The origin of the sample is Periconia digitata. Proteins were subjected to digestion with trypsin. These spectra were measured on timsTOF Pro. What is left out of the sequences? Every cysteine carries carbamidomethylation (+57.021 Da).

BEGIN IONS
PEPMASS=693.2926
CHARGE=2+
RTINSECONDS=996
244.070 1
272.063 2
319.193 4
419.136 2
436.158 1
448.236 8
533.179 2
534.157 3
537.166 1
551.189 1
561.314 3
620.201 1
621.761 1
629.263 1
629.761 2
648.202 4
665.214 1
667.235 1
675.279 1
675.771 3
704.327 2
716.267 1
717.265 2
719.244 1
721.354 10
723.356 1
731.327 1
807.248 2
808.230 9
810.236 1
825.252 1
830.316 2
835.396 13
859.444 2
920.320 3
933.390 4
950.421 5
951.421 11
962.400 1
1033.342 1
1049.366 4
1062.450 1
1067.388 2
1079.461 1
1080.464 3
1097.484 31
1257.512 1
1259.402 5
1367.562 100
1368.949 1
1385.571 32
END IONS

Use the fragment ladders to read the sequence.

The precursor has m/z 693.2926 and charge 2+, which gives a neutral mass of 1384.571 Da.

y fragments, read from the C-terminus, starting with one water and one proton (19.018):
y? 319.193: +300.175 = a stretch of undetermined residues
y? 448.236: +129.043 = E
y? 561.314: +113.078 = L/I
y? 721.354: +160.040 = C(+57.02)
y? 835.396: +114.042 = N
y? 950.421: +115.025 = D
y? 1097.484: +147.063 = F
y? 1257.512: +160.028 = C(+57.02)
Subtract the last y ion from the whole peptide (MH+): 128.07 = Q

With a proton (1.007) as the starting point, the b ladder from the N-terminus reads:
b? 436.158: +435.151 = a stretch of undetermined residues
b? 551.189: +115.031 = D
b? 825.252: +274.063 = a gap that fits C(+57.02) + N (order open)
b? 1067.388: +242.136 = a gap that fits E + L/I, or K + N (order open)
(MH+ - H2O) less the final b ion: 300.18 = a stretch of undetermined residues

Together the steps give QCFDNCLE[300.175], with each open stretch written as its mass. Each L may be isoleucine.

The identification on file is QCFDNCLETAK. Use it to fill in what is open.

The gap of 300.175 is TAK, calculated 300.180.
Total: 1384.575 Da calculated, 1384.571 Da from the precursor.

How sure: 0.99
Fragment assignments:
- 1385.571: parent
- 1097.484: y9
- 835.396: y7
- 721.354: y6
- 808.230: b6-NH3
- 448.236: y4
- 950.421: y8
- 648.202: b5-NH3
- 1049.366: b8-H2O
- 319.193: y3
- 933.390: y8-NH3
- 561.314: y5
- 1080.464: y9-NH3
- 534.157: b4-NH3
- 920.320: b7-H2O
- 272.063: b2-NH3
- 419.136: b3-NH3
- 807.248: b6-H2O
- 533.179: b4-H2O
- 704.327: y6-NH3
- 1067.388: b8
- 551.189: b4
- 1257.512: y10
- 1079.461: y9-H2O
- 436.158: b3
- 825.252: b6
- 629.263: y10++